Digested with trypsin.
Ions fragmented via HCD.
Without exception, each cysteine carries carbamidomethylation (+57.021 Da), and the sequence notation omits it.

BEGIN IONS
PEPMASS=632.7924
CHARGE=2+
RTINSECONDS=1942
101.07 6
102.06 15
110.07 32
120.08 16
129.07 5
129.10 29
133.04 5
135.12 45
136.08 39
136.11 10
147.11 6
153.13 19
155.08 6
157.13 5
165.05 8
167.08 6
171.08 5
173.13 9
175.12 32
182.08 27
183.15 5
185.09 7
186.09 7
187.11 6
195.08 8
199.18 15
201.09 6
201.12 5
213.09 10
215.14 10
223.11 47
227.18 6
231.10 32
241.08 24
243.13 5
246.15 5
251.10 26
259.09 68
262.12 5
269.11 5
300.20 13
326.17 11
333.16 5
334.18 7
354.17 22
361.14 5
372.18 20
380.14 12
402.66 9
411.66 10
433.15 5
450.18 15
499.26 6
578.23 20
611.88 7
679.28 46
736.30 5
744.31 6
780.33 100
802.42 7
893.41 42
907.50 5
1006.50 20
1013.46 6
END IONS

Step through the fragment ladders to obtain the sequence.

The precursor's neutral mass is 1263.570 Da, given m/z 632.7924 and charge 2+.

y ions, from the C-terminus, starting at water plus a proton (19.018):
y1 175.12: +156.10 = R
y3 450.18: +275.06 = tentatively C(+57.02) + D, order unknown
y4 578.23: +128.05 = Q
y5 679.28: +101.05 = T
y6 780.33: +101.05 = T
y7 893.41: +113.08 = L/I
y8 1006.50: +113.09 = L/I
What is left from the last y ion to MH+: 258.08 = possibly E + E

b series read N-terminus first; origin at a proton (1.007):
b2 259.09: +258.08 = possibly E + E
b3 372.18: +113.09 = L/I

So far the sequence reads [gap 258.08]LLTTQ[gap 275.06]R, with masses in place of the unread parts. Read L as L or I.

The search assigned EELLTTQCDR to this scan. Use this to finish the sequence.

258.08 = EE (calculated 258.085)
275.06 = C(cam)D (calculated 275.058)
Calculated mass 1263.577 Da; observed 1263.570 Da.

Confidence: high
Marked peaks:
  780.33 y6
  259.09 b2
  679.28 y5
  893.41 y7
  175.12 y1
  231.10 a2
  241.08 b2-H2O
  354.17 b3-H2O
  1006.50 y8
  578.23 y4
  372.18 b3
  102.06 a1
  199.18 internal-LL-CO
  450.18 y3
  215.14 internal-LT
  101.07 immonium Q
  227.18 internal-LL
  433.15 y3-NH3
  133.04 immonium C(cam)
  243.13 internal-EL